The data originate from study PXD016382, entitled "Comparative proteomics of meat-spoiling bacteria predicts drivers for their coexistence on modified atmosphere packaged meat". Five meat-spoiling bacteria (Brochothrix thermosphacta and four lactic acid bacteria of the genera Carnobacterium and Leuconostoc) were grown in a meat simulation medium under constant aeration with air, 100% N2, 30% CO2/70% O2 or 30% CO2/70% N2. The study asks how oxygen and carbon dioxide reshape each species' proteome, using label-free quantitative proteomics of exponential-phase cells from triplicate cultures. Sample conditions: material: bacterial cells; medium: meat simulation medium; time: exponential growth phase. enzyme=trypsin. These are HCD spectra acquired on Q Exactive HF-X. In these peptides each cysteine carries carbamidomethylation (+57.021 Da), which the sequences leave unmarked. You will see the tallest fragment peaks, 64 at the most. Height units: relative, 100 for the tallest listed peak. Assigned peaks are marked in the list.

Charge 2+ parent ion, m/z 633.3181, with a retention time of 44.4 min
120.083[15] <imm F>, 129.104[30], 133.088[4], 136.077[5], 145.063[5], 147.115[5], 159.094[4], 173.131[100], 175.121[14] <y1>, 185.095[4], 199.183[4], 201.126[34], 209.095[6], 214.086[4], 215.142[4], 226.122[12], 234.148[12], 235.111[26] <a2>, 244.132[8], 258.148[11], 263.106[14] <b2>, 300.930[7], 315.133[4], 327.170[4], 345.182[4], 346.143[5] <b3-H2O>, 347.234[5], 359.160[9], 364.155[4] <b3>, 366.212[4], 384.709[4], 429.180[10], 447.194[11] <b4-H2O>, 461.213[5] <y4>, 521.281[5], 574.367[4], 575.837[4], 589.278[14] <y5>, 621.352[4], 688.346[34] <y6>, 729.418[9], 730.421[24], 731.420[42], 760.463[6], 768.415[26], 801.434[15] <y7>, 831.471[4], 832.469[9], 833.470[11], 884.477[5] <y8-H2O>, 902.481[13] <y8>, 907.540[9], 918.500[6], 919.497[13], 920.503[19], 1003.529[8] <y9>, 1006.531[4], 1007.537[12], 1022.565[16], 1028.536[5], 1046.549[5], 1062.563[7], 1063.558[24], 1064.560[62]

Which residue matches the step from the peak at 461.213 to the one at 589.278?
They sit 128.065 apart, and that matches glutamine (Q) (residue mass 128.059).

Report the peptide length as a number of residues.
Number of residues: 11.

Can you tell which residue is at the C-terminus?
Arginine, i.e. R.

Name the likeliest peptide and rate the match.
DFTTIVQNGDR [secure, 99%]
Probably mixed in: DKDFSVNIISK (2+), giving y1 147.115, y2 234.148, b2 244.132, y3 347.234, b3 359.160, y5 574.367, y7 760.463, y8 907.540, y9 1022.565